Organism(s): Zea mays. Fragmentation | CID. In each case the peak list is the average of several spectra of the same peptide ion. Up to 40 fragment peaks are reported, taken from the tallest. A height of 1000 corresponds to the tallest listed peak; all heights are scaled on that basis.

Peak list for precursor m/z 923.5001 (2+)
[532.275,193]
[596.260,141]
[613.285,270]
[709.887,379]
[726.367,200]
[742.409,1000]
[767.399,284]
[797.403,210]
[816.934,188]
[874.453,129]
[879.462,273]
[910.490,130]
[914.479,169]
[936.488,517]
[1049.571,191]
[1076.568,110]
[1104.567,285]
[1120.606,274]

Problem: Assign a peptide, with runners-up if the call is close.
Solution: VNVN(deam)GGAIALGHPLGATGAR
How sure: 0.99

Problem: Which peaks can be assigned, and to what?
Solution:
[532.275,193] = y6
[596.260,141] = b7-NH3
[613.285,270] = b7
[709.887,379] = y16 2+
[726.367,200] = b8
[742.409,1000] = y8
[767.399,284] = y17 2+
[797.403,210] = b9
[816.934,188] = y18 2+
[874.453,129] = none
[879.462,273] = y9
[910.490,130] = b10
[914.479,169] = prec-H2O 2+
[936.488,517] = y10
[1049.571,191] = y11
[1076.568,110] = a12
[1104.567,285] = b12
[1120.606,274] = y12

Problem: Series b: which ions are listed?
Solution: b7, b8, b9, b10 and b12.